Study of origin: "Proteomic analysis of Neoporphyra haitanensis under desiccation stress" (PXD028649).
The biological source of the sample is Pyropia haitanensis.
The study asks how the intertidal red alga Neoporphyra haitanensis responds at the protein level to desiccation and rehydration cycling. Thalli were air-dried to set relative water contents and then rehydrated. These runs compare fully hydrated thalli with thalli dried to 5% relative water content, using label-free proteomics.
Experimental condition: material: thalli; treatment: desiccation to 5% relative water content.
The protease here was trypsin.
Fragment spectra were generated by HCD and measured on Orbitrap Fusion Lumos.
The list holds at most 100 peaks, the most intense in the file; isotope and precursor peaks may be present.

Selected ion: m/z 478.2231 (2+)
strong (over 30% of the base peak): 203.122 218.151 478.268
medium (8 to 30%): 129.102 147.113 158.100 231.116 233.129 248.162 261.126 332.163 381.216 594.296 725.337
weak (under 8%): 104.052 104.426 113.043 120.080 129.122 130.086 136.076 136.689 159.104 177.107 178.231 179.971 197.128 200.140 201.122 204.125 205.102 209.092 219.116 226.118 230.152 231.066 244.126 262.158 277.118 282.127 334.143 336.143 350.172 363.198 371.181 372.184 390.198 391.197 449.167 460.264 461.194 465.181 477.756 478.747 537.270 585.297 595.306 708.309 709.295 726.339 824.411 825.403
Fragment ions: immonium M 104.052; immonium F 120.080; y1-H2O 129.102; y1-NH3 130.086; y1 147.113; a2 203.122; a2 13C 204.125; b2 231.116; y2-NH3 244.126; internal-GFE 334.143; y3-H2O 372.184; y3 390.198; internal-MGFE 465.181; y4 537.270; y5 594.296; y6-NH3 708.309; y6 725.337; y6 13C 726.339; y7 824.411
Hits:
#1 MVMGFENK	high
PTMs: none
Formula: C41H66N10O12S2
Theoretical neutral mass: 954.4303 Da
From protein: Uncharacterized protein (I4F81_004371, A0ACC3BVT1)
Protein positions: 261-268